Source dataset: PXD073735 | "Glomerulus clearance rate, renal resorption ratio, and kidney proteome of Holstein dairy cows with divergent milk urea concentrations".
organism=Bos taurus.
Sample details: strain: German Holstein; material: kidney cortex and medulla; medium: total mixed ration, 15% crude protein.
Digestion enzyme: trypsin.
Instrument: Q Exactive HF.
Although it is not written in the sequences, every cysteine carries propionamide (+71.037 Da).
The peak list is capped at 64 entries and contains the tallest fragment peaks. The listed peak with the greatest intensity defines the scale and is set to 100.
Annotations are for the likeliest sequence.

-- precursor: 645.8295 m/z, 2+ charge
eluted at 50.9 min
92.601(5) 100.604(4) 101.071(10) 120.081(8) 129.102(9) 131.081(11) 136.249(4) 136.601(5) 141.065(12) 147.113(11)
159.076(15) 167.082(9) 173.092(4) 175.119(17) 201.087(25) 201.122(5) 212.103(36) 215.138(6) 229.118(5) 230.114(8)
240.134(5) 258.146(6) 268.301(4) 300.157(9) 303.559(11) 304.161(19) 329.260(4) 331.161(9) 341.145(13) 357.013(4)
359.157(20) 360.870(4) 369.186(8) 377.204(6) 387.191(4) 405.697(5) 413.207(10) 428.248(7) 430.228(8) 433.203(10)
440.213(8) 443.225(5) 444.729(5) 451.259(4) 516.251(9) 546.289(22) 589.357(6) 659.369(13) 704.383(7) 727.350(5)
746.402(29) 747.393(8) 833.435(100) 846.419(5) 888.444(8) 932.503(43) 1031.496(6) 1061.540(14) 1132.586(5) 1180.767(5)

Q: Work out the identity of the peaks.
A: 175.119: y1 +R, 304.161: y2 +E, 433.203: y3 +E, 546.289: y4 +L, 659.369: y5 +I, 746.402: y6 +S, 833.435: y7 +S, 932.503: y8 +V, 1061.540: y9 +E, 1132.586: y10 +A, 159.076: b2 +GT, 230.114: b3 +A, 359.157: b4 +E, 141.065: b2-H2O, 212.103: b3-H2O, 341.145: b4-H2O, 440.213: b5-H2O, 131.081: a2, 331.161: a4, 173.092: TA internal, 201.087: AE internal, 201.122: SI internal, 229.118: EV internal, 300.157: AEV internal

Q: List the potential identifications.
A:
  GTAEVSSILEER: firm, 99%

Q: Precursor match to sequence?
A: Calculation gives m/z 645.8304, hence an error of -1.4 ppm.

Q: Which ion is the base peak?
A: The ion observed at m/z 833.435 is y7. It represents the last 7 residues (SSILEER), charge 1+.